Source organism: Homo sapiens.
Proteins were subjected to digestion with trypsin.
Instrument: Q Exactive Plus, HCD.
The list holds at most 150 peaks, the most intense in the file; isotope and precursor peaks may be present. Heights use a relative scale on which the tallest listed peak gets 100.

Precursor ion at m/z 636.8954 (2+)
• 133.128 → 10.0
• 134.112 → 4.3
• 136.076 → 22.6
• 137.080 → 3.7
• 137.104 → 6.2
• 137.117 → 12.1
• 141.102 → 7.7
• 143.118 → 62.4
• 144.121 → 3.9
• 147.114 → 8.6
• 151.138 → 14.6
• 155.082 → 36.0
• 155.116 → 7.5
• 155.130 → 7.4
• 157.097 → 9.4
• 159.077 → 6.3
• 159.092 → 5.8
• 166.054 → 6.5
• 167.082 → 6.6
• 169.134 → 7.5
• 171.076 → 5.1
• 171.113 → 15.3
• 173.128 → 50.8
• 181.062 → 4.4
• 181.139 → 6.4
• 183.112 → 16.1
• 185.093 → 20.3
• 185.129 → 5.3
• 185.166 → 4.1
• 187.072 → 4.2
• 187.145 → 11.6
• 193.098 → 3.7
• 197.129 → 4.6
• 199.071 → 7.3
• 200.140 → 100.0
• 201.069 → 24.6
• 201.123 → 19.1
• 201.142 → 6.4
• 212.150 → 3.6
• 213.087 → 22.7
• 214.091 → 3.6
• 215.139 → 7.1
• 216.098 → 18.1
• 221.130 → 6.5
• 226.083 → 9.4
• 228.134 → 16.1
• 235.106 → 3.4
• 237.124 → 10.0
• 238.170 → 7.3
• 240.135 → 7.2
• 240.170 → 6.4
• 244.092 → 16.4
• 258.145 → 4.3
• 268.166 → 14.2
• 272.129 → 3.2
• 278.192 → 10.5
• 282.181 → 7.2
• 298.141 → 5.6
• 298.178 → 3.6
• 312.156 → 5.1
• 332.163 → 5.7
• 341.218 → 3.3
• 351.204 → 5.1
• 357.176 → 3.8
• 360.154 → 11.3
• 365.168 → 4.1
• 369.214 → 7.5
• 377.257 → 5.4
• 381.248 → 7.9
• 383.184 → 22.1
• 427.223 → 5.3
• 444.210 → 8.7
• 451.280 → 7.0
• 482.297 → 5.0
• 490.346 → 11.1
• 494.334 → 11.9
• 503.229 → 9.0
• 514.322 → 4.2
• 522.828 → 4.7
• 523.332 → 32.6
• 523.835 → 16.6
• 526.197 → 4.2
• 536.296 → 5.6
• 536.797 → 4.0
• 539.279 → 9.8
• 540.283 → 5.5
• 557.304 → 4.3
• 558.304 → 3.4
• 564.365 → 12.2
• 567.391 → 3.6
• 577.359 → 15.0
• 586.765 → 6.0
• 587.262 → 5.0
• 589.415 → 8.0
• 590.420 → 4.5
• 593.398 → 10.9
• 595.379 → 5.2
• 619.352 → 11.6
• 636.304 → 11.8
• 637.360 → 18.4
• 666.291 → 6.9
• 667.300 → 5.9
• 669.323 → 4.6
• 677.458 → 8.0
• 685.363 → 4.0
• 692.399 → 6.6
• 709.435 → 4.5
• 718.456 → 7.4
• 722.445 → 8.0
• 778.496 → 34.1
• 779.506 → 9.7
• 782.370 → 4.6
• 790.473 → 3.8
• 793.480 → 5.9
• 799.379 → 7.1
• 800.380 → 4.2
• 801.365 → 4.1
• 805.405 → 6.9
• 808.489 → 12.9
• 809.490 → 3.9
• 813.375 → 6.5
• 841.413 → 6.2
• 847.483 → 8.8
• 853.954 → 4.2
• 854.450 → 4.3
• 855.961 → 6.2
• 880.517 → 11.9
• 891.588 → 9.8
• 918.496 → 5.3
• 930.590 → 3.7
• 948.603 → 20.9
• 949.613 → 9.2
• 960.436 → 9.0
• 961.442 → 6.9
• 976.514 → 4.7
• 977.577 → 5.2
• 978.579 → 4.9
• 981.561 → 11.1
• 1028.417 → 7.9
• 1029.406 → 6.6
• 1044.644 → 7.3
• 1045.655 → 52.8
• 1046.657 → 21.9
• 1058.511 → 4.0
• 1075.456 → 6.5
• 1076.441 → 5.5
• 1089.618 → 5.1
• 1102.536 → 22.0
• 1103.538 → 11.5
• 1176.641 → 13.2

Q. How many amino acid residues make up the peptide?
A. It contains 12 residues.

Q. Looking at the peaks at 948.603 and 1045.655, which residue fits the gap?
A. A difference of 97.052 is observed; it matches proline (P), residue mass 97.053.

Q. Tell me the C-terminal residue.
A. K, lysine.

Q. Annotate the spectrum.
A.
  151.138 y1 +K[Label:2H(4)]
  238.170 y2 +S
  451.280 y4 +NV
  564.365 y5 +L
  778.496 y7 +TL
  891.588 y8 +I
  948.603 y9 +G
  1045.655 y10 +P
  523.332 y10^2+
  228.134 b2 +NI
  133.128 y1-H2O
  134.112 y1-NH3
  930.590 y9-H2O
  514.322 y10-H2O^2+
  692.399 b7-NH3
  200.140 a2
  268.166 IPG internal
  341.218 LLN internal
  369.214 PGIT internal
  381.248 IPGI internal
  482.297 PGITL internal
  595.379 PGITLL internal
  201.142 a2 isotope
  523.835 y10^2+ isotope
  949.613 y9 isotope
  1046.657 y10 isotope

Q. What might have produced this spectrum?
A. NIPGITLLNVSK[Label:2H(4)] (firm, 99%)

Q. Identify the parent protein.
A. Large ribosomal subunit protein uL4 (RPL4, P36578), residues 223 to 234.

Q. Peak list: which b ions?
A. b2.

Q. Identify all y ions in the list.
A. y1, y2, y4, y5, y7, y8, y9 and y10.